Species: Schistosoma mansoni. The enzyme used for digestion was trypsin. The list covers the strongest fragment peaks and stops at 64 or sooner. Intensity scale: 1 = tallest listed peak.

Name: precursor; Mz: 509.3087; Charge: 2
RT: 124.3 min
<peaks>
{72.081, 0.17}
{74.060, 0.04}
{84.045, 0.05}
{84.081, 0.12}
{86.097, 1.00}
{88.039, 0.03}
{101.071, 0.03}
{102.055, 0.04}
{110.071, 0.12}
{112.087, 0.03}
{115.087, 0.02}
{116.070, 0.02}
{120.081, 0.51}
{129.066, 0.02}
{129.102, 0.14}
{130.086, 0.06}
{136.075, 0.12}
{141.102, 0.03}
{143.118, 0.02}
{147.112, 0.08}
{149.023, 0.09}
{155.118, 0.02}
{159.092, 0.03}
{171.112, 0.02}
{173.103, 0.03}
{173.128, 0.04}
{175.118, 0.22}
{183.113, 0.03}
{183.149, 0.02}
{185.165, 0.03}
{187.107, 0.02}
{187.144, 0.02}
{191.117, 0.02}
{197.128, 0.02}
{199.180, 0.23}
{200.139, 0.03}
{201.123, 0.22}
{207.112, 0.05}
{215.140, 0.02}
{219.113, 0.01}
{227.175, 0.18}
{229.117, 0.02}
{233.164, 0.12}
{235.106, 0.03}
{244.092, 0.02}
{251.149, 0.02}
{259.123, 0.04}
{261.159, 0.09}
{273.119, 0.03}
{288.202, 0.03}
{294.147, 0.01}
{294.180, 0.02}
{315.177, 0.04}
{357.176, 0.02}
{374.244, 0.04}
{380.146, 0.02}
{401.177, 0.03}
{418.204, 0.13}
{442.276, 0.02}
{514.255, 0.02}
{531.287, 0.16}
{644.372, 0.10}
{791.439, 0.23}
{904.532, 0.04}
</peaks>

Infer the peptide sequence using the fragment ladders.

The precursor's neutral mass is 1016.603 Da, given m/z 509.3087 and charge 2+.

y series, reading in from the C-terminus, initial value water plus a proton (19.018):
y1 175.118: +156.100 = R
y ion 418.204: +243.086 = a mass that would fit D + Q, or E + N, or G + W
y ion 531.287: +113.083 = L/I
y ion 644.372: +113.085 = L/I
y ion 791.439: +147.067 = F
End of the y ladder to MH+: 226.17 = perhaps L/I + L/I

Start at 1.007 (a proton) and follow the b series from the N-terminus:
b2 227.175: +226.168 = perhaps L/I + L/I
b3 374.244: +147.069 = F

Result: {226.168}FLL{243.086}R, incomplete where a mass is shown. L = Leu or Ile.

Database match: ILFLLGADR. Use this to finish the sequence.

IL accounts for the 226.168 gap (calc. 226.168).
GAD accounts for the 243.086 gap (calc. 243.086).
Calculated mass 1016.602 Da; observed 1016.603 Da.

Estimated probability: 99%
Annotation:
mz,ion
86.097,immonium L/I
120.081,immonium F
199.180,a2
791.439,y7
175.118,y1
227.175,b2
531.287,y5
418.204,y4
233.164,internal LF-CO
644.372,y6
261.159,internal LF
374.244,b3
88.039,immonium D
273.119,y2-NH3
401.177,y4-NH3
101.071,internal GA-CO
112.087,immonium R-NH3
171.112,internal LG
143.118,internal LG-CO
129.066,internal GA
357.176,internal LGAD
244.092,internal GAD